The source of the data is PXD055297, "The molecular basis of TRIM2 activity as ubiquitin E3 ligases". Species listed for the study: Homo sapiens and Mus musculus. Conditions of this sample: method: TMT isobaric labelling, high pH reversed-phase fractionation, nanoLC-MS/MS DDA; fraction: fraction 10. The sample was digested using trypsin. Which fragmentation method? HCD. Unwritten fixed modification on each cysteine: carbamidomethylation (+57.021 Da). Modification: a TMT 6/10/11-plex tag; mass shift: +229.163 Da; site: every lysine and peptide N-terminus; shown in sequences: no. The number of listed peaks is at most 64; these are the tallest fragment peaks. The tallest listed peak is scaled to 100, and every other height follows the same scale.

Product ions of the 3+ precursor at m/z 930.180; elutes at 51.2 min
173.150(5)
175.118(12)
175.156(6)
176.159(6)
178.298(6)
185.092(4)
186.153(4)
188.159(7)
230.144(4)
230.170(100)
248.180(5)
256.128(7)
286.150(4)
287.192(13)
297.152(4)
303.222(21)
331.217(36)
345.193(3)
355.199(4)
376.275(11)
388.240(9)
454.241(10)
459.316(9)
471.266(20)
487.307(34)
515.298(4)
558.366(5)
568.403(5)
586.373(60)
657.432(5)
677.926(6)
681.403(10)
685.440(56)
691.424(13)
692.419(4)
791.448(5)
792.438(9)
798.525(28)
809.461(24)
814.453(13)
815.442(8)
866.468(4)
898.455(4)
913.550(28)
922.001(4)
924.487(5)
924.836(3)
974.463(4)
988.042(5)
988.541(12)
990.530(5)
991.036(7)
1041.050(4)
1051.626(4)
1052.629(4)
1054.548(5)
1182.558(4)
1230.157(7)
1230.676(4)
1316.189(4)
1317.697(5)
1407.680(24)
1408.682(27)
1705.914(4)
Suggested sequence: TPSAVEPLKPQEEDQPIPAQR [near certain]
PTMs: only the fixed ones; Cleavages seen: 9 of 20; Taxon: Mus musculus; Stretches of unproven order: P2-S3, A4-E6, P7-K9, P10-E13, P16-I17, P18-Q20
Fragment assignments: 175.12 [y1]; 471.27 [y4]; 681.40 [y6]; 809.46 [y7]; 924.49 [y8]; 1407.68 [y12]; 988.04 [y15++]; 331.22 [b1]; 515.30 [b3]; 814.45 [b6]; 691.42 [b9++]; 990.53 [b14++]; 286.15 [y2-NH3]; 454.24 [y4-NH3]; 792.44 [y7-NH3]; 303.22 [a1]; 487.31 [a3]; 256.13 [internal PSA]; 297.15 [internal PAQ]; 355.20 [internal PSAV]; 568.40 [internal PLK]; 230.17 [tag ion]; 988.54 [y15++ 13C]; 991.04 [b14++ 13C]; 1408.68 [y12 13C]